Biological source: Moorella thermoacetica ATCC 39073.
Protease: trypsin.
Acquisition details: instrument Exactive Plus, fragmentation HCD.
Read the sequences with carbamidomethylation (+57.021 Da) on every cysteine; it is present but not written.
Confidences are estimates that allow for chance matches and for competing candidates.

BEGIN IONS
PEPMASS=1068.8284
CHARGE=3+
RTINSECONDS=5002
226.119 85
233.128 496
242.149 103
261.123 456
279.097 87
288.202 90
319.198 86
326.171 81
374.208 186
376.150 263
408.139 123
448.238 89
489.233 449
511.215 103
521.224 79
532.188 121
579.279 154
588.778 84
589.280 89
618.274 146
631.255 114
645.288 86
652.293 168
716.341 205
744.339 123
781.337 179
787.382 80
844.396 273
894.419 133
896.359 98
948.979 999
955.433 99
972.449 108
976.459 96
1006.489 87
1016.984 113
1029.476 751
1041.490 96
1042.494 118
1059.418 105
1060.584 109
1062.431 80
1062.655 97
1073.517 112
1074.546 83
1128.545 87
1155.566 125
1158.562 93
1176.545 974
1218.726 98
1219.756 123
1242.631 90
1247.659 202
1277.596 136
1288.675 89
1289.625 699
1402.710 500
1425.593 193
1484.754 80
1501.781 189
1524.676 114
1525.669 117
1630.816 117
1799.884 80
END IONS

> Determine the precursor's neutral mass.
3203.463 Da, which is the difference m/z − 1.00728 multiplied by 3.

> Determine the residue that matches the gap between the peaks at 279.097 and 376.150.
A residue mass of 97.053, that of proline (P), matches the observed gap of 97.053.

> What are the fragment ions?
319.198  y3
448.238  y4
579.279  y5
716.341  y6
787.382  y7
844.396  y8
972.449  y9
1029.476  y10
1176.545  y11
588.778  y11++
1289.625  y12
1402.710  y13
1501.781  y14
1630.816  y15
1016.984  y19++
1073.517  y20++
279.097  b2
376.150  b3
652.293  b5
896.359  b7
1059.418  b8
955.433  y9-NH3
1484.754  y14-NH3
1799.884  y17-NH3
233.128  int PY-CO
261.123  int PY
374.208  int PYL
408.139  int DEY
489.233  int DPYL
521.224  int YLDE
618.274  int PYLDE
781.337  int PYLDEY
589.280  y11++ M+1

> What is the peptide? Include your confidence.
YDPYLDEYLTDDAEVIIFGQGAHMETAK - very high

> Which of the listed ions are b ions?
b2, b3, b5, b7 and b8.

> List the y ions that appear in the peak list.
y3, y4, y5, y6, y7, y8, y9, y10, y11, y12, y13, y14, y15, y19 and y20.

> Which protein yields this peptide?
Oxalate oxidoreductase subunit alpha (Moth_1592, Q2RI41), residues 250 to 277 (other genes whose proteins hold it: 1).